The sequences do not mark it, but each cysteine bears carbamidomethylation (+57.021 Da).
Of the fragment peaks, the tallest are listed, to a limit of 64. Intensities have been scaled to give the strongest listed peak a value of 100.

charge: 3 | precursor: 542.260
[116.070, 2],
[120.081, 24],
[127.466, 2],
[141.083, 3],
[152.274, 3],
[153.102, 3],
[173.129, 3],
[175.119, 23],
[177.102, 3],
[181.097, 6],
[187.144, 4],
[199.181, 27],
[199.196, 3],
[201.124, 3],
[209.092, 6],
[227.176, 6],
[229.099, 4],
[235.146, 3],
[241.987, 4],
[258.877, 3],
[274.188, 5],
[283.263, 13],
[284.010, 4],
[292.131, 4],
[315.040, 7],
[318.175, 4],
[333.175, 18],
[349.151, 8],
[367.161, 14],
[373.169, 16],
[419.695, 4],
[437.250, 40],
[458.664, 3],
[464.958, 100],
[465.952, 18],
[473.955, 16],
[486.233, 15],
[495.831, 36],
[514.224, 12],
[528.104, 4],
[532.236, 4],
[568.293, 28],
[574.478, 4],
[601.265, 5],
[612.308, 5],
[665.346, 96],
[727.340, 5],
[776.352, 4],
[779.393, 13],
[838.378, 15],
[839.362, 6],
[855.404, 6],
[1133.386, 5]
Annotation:
120.081: immonium F
173.129: internal SL-CO
175.119: y1
201.124: internal SL
209.092: b2-H2O
229.099: internal PM
274.188: y2
292.131: internal GFS
333.175: y5++
367.161: b4-H2O
437.250: y3
514.224: b5-H2O
532.236: b5
568.293: y4
601.265: b6-H2O
665.346: y5
779.393: y6
Putative peptide: EPTGFSLNNPMYVR, good
Mods: none; Protein: Stabilizer of axonemal microtubules 4 (SAXO4, Q7Z5V6); Residues: 317-330; Precursor neutral mass: 1623.758 Da; Residues the ladder does not order: E1-F5, S6-N8

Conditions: Sample from Homo sapiens. Enzyme: trypsin. Fragmentation mode: HCD.